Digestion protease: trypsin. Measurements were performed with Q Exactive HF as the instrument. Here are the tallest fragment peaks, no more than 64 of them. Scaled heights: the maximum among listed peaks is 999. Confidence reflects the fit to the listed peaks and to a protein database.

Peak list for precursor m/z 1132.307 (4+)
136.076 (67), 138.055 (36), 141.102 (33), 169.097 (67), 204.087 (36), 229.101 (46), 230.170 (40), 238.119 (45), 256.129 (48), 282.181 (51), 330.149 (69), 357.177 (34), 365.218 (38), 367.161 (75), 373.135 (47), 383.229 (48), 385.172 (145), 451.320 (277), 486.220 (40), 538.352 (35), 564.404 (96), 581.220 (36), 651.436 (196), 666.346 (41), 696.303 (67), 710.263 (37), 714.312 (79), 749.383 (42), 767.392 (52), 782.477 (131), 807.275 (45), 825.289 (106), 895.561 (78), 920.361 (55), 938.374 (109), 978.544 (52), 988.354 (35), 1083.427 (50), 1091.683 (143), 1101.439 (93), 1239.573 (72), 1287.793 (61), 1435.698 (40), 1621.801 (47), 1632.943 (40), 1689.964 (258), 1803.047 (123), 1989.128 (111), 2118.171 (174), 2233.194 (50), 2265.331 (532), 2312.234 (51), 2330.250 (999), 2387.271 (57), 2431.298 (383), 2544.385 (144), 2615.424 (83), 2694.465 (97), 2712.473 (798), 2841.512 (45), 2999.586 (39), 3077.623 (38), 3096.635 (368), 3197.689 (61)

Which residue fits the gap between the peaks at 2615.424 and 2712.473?
The step is 97.049; proline (P) has residue mass 97.053 and matches it.

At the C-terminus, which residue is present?
Residue: lysine (K).

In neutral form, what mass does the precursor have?
Result 4525.199 Da; calc: (m/z − 1.00728) × 4.

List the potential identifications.
  SDSYQEDIYPMTPGTEPALTPDEWLGGVNRDPVLMSLK(+304.21) (very high, 99%)

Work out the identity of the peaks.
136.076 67 Imm-Y
138.055 36 n/a
141.102 33 PA-CO internal
169.097 67 PA internal
204.087 36 n/a
229.101 46 PM internal
230.170 40 n/a
238.119 45 TPG-H2O internal
256.129 48 TPG internal
282.181 51 PAL internal
330.149 69 PMT internal
357.177 34 TPGT internal
365.218 38 n/a
367.161 75 n/a
373.135 47 QED internal
383.229 48 y4-NH3^2
385.172 145 PGTE internal
451.320 277 y1
486.220 40 QEDI internal
538.352 35 n/a
564.404 96 y2
581.220 36 b5
651.436 196 y3
666.346 41 n/a
696.303 67 n/a
710.263 37 b6
714.312 79 n/a
749.383 42 n/a
767.392 52 n/a
782.477 131 y4
807.275 45 b7-H2O
825.289 106 b7
895.561 78 y5
920.361 55 b8-H2O
938.374 109 b8
978.544 52 n/a
988.354 35 n/a
1083.427 50 b9-H2O
1091.683 143 y7
1101.439 93 b9
1239.573 72 n/a
1287.793 61 n/a
1435.698 40 n/a
1621.801 47 n/a
1632.943 40 y12
1689.964 258 y13
1803.047 123 y14
1989.128 111 y15
2118.171 174 y16
2233.194 50 y17
2265.331 532 n/a
2312.234 51 y18-H2O
2330.250 999 y18
2387.271 57 n/a
2431.298 383 y19
2544.385 144 y20
2615.424 83 y21
2694.465 97 y22-H2O
2712.473 798 y22
2841.512 45 y23
2999.586 39 y25
3077.623 38 n/a
3096.635 368 y26
3197.689 61 y27

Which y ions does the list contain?
y1, y2, y3, y4, y5, y7, y12, y13, y14, y15, y16, y17, y18, y19, y20, y21, y22, y23, y25, y26 and y27.

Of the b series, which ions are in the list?
b5, b6, b7, b8 and b9.